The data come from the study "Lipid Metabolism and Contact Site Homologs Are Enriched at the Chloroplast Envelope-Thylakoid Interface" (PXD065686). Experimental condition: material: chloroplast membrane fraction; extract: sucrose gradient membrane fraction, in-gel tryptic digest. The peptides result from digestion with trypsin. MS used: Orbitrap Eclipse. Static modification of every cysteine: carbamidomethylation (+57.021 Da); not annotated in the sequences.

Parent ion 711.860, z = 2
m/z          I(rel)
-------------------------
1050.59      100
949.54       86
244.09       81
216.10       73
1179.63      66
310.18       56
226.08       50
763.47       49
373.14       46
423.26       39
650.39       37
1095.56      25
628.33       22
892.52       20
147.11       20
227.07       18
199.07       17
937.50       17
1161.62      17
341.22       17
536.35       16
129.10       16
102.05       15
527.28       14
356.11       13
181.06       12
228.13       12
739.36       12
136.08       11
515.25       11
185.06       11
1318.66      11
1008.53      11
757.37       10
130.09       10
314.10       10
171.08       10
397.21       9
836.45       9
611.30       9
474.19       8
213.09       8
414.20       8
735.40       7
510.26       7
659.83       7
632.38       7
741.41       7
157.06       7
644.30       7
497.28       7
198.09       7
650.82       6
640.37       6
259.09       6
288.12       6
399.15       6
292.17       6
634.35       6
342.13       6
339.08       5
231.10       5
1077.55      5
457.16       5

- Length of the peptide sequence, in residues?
  12 residues.

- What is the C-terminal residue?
  Lysine (K).

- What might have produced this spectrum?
  NEETGEINIIYK
Probability: 99%

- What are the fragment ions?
  m/z 147.11: y1
m/z 310.18: y2
m/z 423.26: y3
m/z 536.35: y4
m/z 650.39: y5
m/z 763.47: y6
m/z 892.52: y7
m/z 949.54: y8
m/z 1050.59: y9
m/z 1179.63: y10
m/z 244.09: b2
m/z 373.14: b3
m/z 474.19: b4
m/z 129.10: y1-18
m/z 130.09: y1-17
m/z 292.17: y2-18
m/z 1161.62: y10-18
m/z 226.08: b2-18
m/z 227.07: b2-17
m/z 356.11: b3-17
m/z 457.16: b4-17
m/z 216.10: a2
m/z 213.09: ET-18 internal
m/z 228.13: IN internal
m/z 231.10: ET internal
m/z 259.09: EE internal
m/z 288.12: ETG internal
m/z 341.22: INI internal
m/z 414.20: GEIN internal
m/z 102.05: imm. E
m/z 136.08: imm. Y

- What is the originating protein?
  Ribosome-binding factor psrp1 (KIW84_052247, A0A9D4WRL9, Pisum sativum), residues 326 to 337.